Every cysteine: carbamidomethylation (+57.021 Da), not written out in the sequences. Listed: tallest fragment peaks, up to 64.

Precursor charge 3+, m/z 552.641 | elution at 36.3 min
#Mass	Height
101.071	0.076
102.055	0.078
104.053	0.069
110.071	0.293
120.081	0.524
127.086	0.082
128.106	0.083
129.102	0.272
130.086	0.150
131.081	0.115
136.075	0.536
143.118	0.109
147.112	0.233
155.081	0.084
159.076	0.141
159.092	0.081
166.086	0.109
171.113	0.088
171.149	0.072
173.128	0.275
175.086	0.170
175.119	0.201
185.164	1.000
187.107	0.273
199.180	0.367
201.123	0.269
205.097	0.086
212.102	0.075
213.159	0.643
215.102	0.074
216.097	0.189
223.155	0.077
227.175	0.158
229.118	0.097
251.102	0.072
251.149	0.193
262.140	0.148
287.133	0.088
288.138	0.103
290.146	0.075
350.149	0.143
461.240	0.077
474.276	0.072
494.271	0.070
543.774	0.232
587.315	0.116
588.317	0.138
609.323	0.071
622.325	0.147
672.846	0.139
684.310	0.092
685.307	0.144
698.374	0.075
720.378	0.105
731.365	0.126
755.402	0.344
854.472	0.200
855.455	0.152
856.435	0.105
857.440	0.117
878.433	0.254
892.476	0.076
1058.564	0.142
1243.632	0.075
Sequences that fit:
- IVVTGGAGFVGSHLVDK, 0.99
Modifications: none
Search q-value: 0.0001
Precursor neutral mass: 1654.901 Da
Order not shown by the fragments: I1-V2, G5-A7, G8-F9, S12-V15
Explained peaks: 185.16 is a2 | 213.16 is b2 | 120.08 is imm. F | 755.40 is y7 | 110.07 is imm. H | 129.10 is y1-H2O | 147.11 is y1 | 854.47 is y8 | 216.10 is internal TGG | 130.09 is y1-NH3 | 262.14 is y2 | 622.33 is y13++ | 1058.56 is y10 | 672.85 is y14++ | 287.13 is internal TGGA | 1243.63 is y13 | 698.37 is y6

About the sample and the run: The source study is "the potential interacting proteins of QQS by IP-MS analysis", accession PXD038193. Species: Arabidopsis thaliana. Experimental condition: material: anthers; time: flower stage 12-15; genotype: wild type; extract: anti-FLAG immunoprecipitation. Cleaved with trypsin. Acquisition: HCD on LTQ.